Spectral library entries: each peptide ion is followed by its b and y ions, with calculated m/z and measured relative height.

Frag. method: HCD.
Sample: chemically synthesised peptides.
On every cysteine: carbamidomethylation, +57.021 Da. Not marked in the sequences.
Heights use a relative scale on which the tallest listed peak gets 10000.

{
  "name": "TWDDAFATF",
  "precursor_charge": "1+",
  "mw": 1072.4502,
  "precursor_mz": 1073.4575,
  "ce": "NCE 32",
  "ms2": [[166.09,1100,"y1"],[267.13,3301,"y2"],[288.13,10000,"b2"],[338.17,200,"y3"],[403.16,7500,"b3"],[518.19,5298,"b4"],[589.23,3999,"b5"],[736.29,900,"b6"],[807.33,400,"b7"]]
}

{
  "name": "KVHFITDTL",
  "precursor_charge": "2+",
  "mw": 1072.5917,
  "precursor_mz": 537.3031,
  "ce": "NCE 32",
  "ms2": [[132.10,9302,"y1"],[228.17,1100,"b2"],[233.15,10000,"y2"],[256.65,200,"b4++"],[313.19,800,"b5++"],[363.72,1400,"b6++"],[365.23,6099,"b3"],[421.23,6201,"b7++"],[471.76,4099,"b8++"],[512.30,4800,"b4"],[625.38,6201,"b5"],[726.43,3201,"b6"],[841.46,8701,"b7"],[846.44,600,"y7"],[942.50,4600,"b8"]]
}

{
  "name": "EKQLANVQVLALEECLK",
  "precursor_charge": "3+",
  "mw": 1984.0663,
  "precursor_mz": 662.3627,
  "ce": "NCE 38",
  "ms2": [[147.11,2200,"y1"],[258.14,1100,"b2"],[260.20,2000,"y2"],[342.69,200,"b6++"],[386.20,1899,"b3"],[392.22,900,"b7++"],[420.23,6602,"y3"],[456.25,800,"b8++"],[488.26,100,"y8++"],[499.29,1000,"b4"],[505.79,200,"b9++"],[549.27,5898,"y4"],[570.32,1400,"b5"],[654.39,600,"b12++"],[678.31,7002,"y5"],[684.37,3201,"b6"],[783.44,2400,"b7"],[791.40,7002,"y6"],[862.43,10000,"y7"],[863.45,3301,"b15++"],[911.49,2400,"b8"],[975.52,5601,"y8"],[1010.56,1400,"b9"],[1074.59,2100,"y9"],[1194.68,200,"b11"],[1202.64,200,"y10"]]
}

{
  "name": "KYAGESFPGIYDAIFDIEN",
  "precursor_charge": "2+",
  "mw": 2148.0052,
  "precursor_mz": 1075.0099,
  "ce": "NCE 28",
  "ms2": [[133.06,800,"y1"],[262.10,2700,"y2"],[363.20,400,"b3"],[375.19,1100,"y3"],[420.22,500,"b4"],[525.77,1000,"b10++"],[549.27,1300,"b5"],[607.30,400,"b11++"],[636.30,1300,"b6"],[637.28,2200,"y5"],[664.81,3899,"b12++"],[700.33,6299,"b13++"],[750.37,600,"y6"],[756.87,1801,"b14++"],[783.37,10000,"b7"],[830.41,600,"b15++"],[880.42,700,"b8"],[887.92,1700,"b16++"],[937.44,900,"b9"],[944.46,600,"b17++"],[1050.53,4900,"b10"],[1213.59,1500,"b11"],[1328.62,800,"b12"],[1366.65,1700,"y12"],[1399.65,2100,"b13"],[1512.74,1500,"b14"],[1513.72,700,"y13"]]
}

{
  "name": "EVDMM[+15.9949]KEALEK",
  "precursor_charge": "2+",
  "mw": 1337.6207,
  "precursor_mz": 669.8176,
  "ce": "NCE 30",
  "ms2": [[147.11,8862,"y1"],[229.12,2727,"b2"],[276.16,4546,"y2"],[344.15,2954,"b3"],[389.24,2500,"y3"],[432.73,795,"y7++"],[460.28,3408,"y4"],[475.19,568,"b4"],[498.25,4658,"y8++"],[555.76,10000,"y9++"],[589.32,3750,"y5"],[605.30,4773,"y10++"],[717.41,4319,"y6"],[864.45,3296,"y7"],[950.40,682,"b8"],[995.49,2386,"y8"],[1063.48,2273,"b9"],[1110.52,7388,"y9"],[1192.52,1477,"b10"]]
}

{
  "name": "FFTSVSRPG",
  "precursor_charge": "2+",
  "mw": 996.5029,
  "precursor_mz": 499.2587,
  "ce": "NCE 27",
  "ms2": [[173.09,400,"y2"],[295.14,2300,"b2"],[329.19,200,"y3"],[352.19,200,"y7++"],[396.19,500,"b3"],[416.23,1801,"y4"],[515.29,1400,"y5"],[602.33,3301,"y6"],[703.37,10000,"y7"],[825.43,300,"b7"],[850.44,900,"y8"]]
}

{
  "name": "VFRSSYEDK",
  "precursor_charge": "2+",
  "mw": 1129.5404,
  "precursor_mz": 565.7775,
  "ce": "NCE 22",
  "ms2": [[147.11,3601,"y1"],[262.14,10000,"y2"],[391.18,500,"y3"],[403.25,700,"b3"],[492.72,800,"b8++"],[516.24,400,"y8++"],[577.31,500,"b5"],[728.31,400,"y6"],[740.37,1100,"b6"],[869.42,9199,"b7"],[884.41,400,"y7"],[984.44,5400,"b8"]]
}

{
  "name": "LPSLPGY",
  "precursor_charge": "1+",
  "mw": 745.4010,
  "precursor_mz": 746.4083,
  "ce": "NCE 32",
  "ms2": [[182.08,300,"y1"],[211.14,1400,"b2"],[239.10,400,"y2"],[298.18,6299,"b3"],[336.16,10000,"y3"],[411.26,2300,"b4"],[449.24,800,"y4"],[508.31,100,"b5"],[565.33,100,"b6"],[633.32,800,"y6"]]
}

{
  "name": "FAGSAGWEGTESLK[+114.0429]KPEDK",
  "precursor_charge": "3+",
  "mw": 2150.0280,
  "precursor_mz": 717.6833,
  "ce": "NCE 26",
  "ms2": [[147.11,200,"y1"],[219.11,2300,"b2"],[262.14,300,"y2"],[276.13,500,"b3"],[363.17,400,"b4"],[434.20,200,"b5"],[488.24,1000,"y4"],[529.80,200,"y8++"],[616.33,400,"y5"],[673.35,700,"y11++"],[737.87,1100,"y12++"],[830.91,1200,"y13++"],[858.47,300,"y6"],[859.42,4299,"y14++"],[894.94,2500,"y15++"],[938.46,1400,"y16++"],[945.46,200,"b17++"],[966.97,10000,"y17++"],[1002.49,2500,"y18++"],[1002.97,2500,"b18++"],[1058.58,300,"y8"],[1187.63,100,"y9"],[1345.70,300,"y11"]]
}

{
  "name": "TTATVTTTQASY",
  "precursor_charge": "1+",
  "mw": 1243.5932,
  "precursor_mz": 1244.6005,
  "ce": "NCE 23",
  "ms2": [[468.21,500,"y4"],[474.26,1200,"b5"],[569.26,1100,"y5"],[575.30,1100,"b6"],[670.30,2100,"y6"],[676.35,1300,"b7"],[771.35,4199,"y7"],[777.40,1600,"b8"],[870.42,800,"y8"],[905.46,3999,"b9"],[971.47,600,"y9"],[976.49,10000,"b10"],[1042.51,700,"y10"],[1063.53,3401,"b11"]]
}